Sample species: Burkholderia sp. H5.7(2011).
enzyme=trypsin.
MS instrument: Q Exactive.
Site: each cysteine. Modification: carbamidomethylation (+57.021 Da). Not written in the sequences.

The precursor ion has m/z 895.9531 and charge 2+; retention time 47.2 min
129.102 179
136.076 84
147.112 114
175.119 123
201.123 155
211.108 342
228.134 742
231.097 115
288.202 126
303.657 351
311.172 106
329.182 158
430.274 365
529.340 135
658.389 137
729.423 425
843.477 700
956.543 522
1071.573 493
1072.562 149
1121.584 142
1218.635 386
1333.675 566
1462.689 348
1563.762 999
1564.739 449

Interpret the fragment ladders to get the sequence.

Given a precursor m/z of 895.9531 and a charge of 2+, the neutral mass equals 1789.892 Da.

y ladder (C-terminus first), start = water + proton (19.018):
y1 175.119: +156.101 = R
y2 288.202: +113.083 = L/I
y4 430.274: +142.072 = possibly A + A
y5 529.340: +99.066 = V
y6 658.389: +129.049 = E
y7 729.423: +71.034 = A
y8 843.477: +114.054 = N
y9 956.543: +113.066 = L/I
y10 1071.573: +115.030 = D
y11 1218.635: +147.062 = F
y12 1333.675: +115.040 = D
From the last y ion to the intact peptide (MH+): 457.22 = an unread stretch

Result: <gap 457.22>DFDLNAEV<gap 142.072>LR, incomplete where a mass is shown. L stands for leucine or isoleucine, which have the same mass.

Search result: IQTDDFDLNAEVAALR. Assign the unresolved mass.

IQTD weighs 457.217, for the gap of 457.22.
AA weighs 142.074, for the gap of 142.072.
Its calculated mass is 1789.885 Da, and the precursor gives 1789.892.

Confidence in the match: near certain, 99%
Annotation: y1 (175.119); y2 (288.202); y4 (430.274); y5 (529.340); y6 (658.389); y7 (729.423); y8 (843.477); y9 (956.543); y10 (1071.573); y11 (1218.635); y12 (1333.675); int LN (228.134)